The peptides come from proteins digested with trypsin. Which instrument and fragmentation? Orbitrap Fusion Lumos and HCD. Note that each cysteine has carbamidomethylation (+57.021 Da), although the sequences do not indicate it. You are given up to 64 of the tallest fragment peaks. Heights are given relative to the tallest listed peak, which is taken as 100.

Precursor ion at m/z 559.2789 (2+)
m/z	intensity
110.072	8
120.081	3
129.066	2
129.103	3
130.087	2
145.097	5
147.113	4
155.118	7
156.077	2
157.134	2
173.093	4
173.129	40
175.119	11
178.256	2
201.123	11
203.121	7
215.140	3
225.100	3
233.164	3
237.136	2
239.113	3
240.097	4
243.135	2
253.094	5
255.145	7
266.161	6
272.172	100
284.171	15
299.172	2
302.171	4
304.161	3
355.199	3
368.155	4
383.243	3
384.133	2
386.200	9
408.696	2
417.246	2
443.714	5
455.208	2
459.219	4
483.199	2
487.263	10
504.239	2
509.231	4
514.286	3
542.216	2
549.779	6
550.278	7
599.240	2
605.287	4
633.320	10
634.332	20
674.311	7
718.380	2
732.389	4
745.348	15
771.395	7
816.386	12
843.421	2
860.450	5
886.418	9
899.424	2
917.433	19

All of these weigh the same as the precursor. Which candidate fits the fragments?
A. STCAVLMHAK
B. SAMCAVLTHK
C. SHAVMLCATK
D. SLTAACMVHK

Candidate D.

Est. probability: 0.99
Explained peaks:
147.11: y1 +K
284.17: y2 +H
383.24: y3 +V
514.29: y4 +M
674.31: y5 +C
745.35: y6 +A
816.39: y7 +A
408.70: y7^2
917.43: y8 +T
459.22: y8^2
201.12: b2 +SL
302.17: b3 +T
129.10: y1-H2O
130.09: y1-NH3
266.16: y2-H2O
899.42: y8-H2O
355.20: b4-H2O
173.13: a2
550.28: precursor-H2O^2
110.07: Imm-H
Apparently also in the isolation window: VMDHFTNPR (2+), giving y1 175.12, y2 272.17, b4 483.20, y4 487.26, y5 634.33, y6 771.40, y7 886.42